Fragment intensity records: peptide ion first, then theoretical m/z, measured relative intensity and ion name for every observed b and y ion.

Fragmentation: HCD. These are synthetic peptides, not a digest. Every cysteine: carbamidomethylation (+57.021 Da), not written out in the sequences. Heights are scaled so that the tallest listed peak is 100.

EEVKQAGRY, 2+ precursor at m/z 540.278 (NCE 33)
> 182.081=3 "y1"
> 259.092=45 "b2"
> 338.182=2 "y2"
> 358.161=4 "b3"
> 361.701=32 "y6²⁺"
> 395.204=20 "y3"
> 411.235=31 "y7²⁺"
> 449.741=28 "b8²⁺"
> 466.241=54 "y4"
> 475.756=6 "y8²⁺"
> 594.299=100 "y5"
> 722.394=64 "y6"
> 821.463=29 "y7"
> 950.505=2 "y8"

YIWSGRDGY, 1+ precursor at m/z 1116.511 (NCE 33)
> 277.155=21 "b2"
> 354.130=6 "y3"
> 463.234=11 "b3"
> 510.231=7 "y4"
> 550.266=11 "b4"
> 567.252=12 "y5"
> 654.284=11 "y6"
> 763.389=24 "b6"
> 840.363=16 "y7"
> 878.416=46 "b7"
> 935.437=11 "b8"
> 953.448=100 "y8"

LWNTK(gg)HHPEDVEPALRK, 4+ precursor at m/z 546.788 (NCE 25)
> 147.113=3 "y1"
> 292.698=97 "y5²⁺"
> 300.171=19 "b2"
> 303.214=1 "y2"
> 385.212=5 "y10³⁺"
> 406.753=2 "y7²⁺"
> 414.214=2 "b3"
> 416.298=18 "y3"
> 430.898=3 "y11³⁺"
> 458.218=6 "b10³⁺"
> 476.585=2 "y12³⁺"
> 487.335=16 "y4"
> 491.241=5 "b11³⁺"
> 515.261=2 "b4"
> 516.262=7 "b7²⁺"
> 534.255=14 "b12³⁺"
> 557.297=5 "y13³⁺"
> 577.314=14 "y10²⁺"
> 584.388=97 "y5"
> 590.980=14 "y14³⁺"
> 628.994=100 "y15³⁺"
> 680.013=2 "b16³⁺"
> 686.823=34 "b10²⁺"
> 691.020=32 "y16³⁺"
> 714.373=2 "y12²⁺"
> 736.357=91 "b11²⁺"
> 800.879=97 "b12²⁺"
> 884.924=3 "b14²⁺"
> 885.966=4 "y14²⁺"
> 894.458=3 "b6"
> 1031.517=3 "b7"

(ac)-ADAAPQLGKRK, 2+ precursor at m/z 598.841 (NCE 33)
> 147.113=1 "y1"
> 229.082=25 "b2"
> 300.119=100 "b3"
> 303.214=4 "y2"
> 365.240=2 "y6²⁺"
> 371.156=15 "b4"
> 413.767=65 "y7²⁺"
> 431.309=1 "y3"
> 449.285=12 "y8²⁺"
> 484.804=11 "y9²⁺"
> 488.330=12 "y4"
> 525.788=1 "b10²⁺"
> 542.317=6 "y10²⁺"
> 601.414=11 "y5"
> 729.473=7 "y6"
> 826.526=96 "y7"
> 897.563=13 "y8"
> 968.600=3 "y9"
> 1083.627=2 "y10"

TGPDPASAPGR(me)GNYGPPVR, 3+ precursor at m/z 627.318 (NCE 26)
> 159.076=3 "b2"
> 256.129=2 "b3"
> 371.156=18 "b4"
> 539.246=1 "b6"
> 592.320=10 "y11²⁺"
> 627.839=9 "y12²⁺"
> 671.355=13 "y13²⁺"
> 706.873=9 "y14²⁺"
> 755.400=100 "y15²⁺"
> 812.913=12 "y16²⁺"
> 861.440=8 "y17²⁺"
> 889.950=2 "y18²⁺"

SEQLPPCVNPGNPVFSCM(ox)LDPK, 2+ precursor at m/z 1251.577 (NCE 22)
> 244.166=19 "y2"
> 345.140=9 "b3"
> 458.225=7 "b4"
> 555.277=2 "b5"
> 812.361=2 "b7"
> 866.375=3 "y7"
> 911.429=9 "b8"
> 1013.443=3 "y8"
> 1022.968=100 "y18²⁺"
> 1025.472=9 "b9"
> 1079.510=8 "y19²⁺"
> 1143.539=2 "y20²⁺"
> 1209.564=8 "y10"
> 1293.589=4 "b12"
> 1477.681=13 "y13"
> 1489.710=2 "b14"
> 1591.724=7 "y14"
> 1947.876=2 "y17"

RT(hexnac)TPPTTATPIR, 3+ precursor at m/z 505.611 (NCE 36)
> 175.119=100 "y1"
> 193.132=5 "y3²⁺"
> 385.256=36 "y3"
> 428.748=8 "y8²⁺"
> 477.274=39 "y9²⁺"
> 486.303=24 "y4"
> 557.341=27 "y5"
> 658.388=26 "y6"
> 759.436=9 "y7"
> 856.489=29 "y8"
> 953.541=52 "y9"
> 1054.589=19 "y10"

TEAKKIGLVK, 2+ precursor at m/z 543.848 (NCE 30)
> 147.113=68 "y1"
> 231.098=63 "b2"
> 246.181=26 "y2"
> 302.135=11 "b3"
> 336.208=11 "b6²⁺"
> 416.287=21 "y4"
> 428.803=100 "y8²⁺"
> 470.795=11 "b9²⁺"
> 493.324=16 "y9²⁺"
> 529.371=21 "y5"
> 558.325=5 "b5"
> 657.466=42 "y6"
> 671.409=16 "b6"
> 785.561=26 "y7"
> 841.514=11 "b8"
> 856.598=58 "y8"
> 940.583=32 "b9"

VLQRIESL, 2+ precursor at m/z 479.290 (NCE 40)
> 132.102=35 "y1"
> 213.160=9 "b2"
> 219.134=22 "y2"
> 341.218=2 "b3"
> 497.319=18 "b4"
> 610.404=5 "b5"
> 617.362=15 "y5"
> 739.446=17 "b6"
> 745.420=100 "y6"
> 826.478=4 "b7"
> 858.504=52 "y7"

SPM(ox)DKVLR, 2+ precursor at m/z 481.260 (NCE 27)
> 175.119=37 "y1"
> 185.092=17 "b2"
> 288.203=9 "y2"
> 387.271=15 "y3"
> 389.218=55 "y6²⁺"
> 437.744=100 "y7²⁺"
> 447.154=8 "b4"
> 515.366=16 "y4"
> 630.393=29 "y5"
> 777.429=43 "y6"
> 787.402=10 "b7"

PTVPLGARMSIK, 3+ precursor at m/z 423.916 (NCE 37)
> 147.113=37 "y1"
> 199.108=51 "b2"
> 260.197=5 "y2"
> 298.176=4 "b3"
> 347.229=3 "y3"
> 381.718=3 "y7²⁺"
> 395.229=4 "b4"
> 396.740=2 "b8²⁺"
> 438.260=10 "y8²⁺"
> 478.269=13 "y4"
> 486.787=68 "y9²⁺"
> 536.321=2 "y10²⁺"
> 705.408=6 "y6"
> 762.429=100 "y7"
> 875.513=71 "y8"
> 972.566=64 "y9"
> 1010.545=1 "b10"

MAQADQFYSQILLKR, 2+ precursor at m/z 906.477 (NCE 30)
> 175.119=36 "y1"
> 203.085=17 "b2"
> 303.214=27 "y2"
> 331.143=58 "b3"
> 402.181=21 "b4"
> 416.298=34 "y3"
> 510.814=1 "y8²⁺"
> 517.208=27 "b5"
> 529.382=34 "y4"
> 584.348=4 "y9²⁺"
> 642.466=18 "y5"
> 645.266=13 "b6"
> 648.377=18 "y10²⁺"
> 705.891=17 "y11²⁺"
> 741.409=32 "y12²⁺"
> 770.525=18 "y6"
> 792.334=15 "b7"
> 805.438=56 "y13²⁺"
> 840.957=34 "y14²⁺"
> 857.557=70 "y7"
> 955.398=7 "b8"
> 1020.620=100 "y8"
> 1042.430=3 "b9"
> 1167.688=83 "y9"
> 1170.488=4 "b10"
> 1283.573=7 "b11"
> 1295.747=53 "y10"
> 1396.657=3 "b12"
> 1410.774=57 "y11"
> 1481.811=48 "y12"
> 1609.870=5 "y13"